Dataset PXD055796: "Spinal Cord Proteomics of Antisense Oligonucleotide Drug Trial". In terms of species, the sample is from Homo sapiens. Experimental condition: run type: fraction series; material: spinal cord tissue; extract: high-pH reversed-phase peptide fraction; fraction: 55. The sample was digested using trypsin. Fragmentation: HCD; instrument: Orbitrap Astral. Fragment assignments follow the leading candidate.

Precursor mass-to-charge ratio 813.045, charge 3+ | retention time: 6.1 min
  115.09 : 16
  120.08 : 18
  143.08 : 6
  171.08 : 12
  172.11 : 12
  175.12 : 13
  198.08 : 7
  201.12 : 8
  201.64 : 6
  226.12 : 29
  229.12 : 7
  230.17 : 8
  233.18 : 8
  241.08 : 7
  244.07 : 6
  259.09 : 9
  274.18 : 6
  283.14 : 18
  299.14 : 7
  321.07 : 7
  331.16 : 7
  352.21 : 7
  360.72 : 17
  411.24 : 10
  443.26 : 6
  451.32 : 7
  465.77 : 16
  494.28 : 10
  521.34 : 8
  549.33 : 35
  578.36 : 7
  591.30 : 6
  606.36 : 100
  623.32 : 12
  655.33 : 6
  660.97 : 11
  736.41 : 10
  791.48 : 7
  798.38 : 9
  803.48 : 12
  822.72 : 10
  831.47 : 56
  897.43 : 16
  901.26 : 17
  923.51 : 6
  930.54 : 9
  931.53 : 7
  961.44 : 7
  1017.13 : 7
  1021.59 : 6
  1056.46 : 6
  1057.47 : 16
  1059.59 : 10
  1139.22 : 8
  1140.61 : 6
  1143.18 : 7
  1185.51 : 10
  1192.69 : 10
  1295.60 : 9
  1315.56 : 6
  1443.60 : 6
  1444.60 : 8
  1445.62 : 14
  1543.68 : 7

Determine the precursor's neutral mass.
(m/z − 1.00728) × 3 = 2436.113 Da.

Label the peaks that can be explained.
imm(F) = 120.08; y1 = 175.12; y2 = 274.18; GPQ internal = 283.14; y3 = 411.24; y4-CH4SO = 494.28; a2 = 521.34; b2 = 549.33; a3 = 578.36; b3 = 606.36; y5-CH4SO = 623.32; y6-CH4SO = 736.41; a5 = 803.48; b5 = 831.47; b6 = 930.54; y8-CH4SO = 1056.46; b7 = 1059.59; y9-CH4SO = 1185.51; y11-CH4SO = 1443.60; y11-CH4SO iso1 = 1444.60

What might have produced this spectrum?
(+304.21)-PFGPQVEEEC(+57.02)C(+57.02)LEM(+15.99)HVR (prob. 0.99)

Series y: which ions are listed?
y1, y2 and y3.

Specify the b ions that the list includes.
b2, b3, b5, b6 and b7.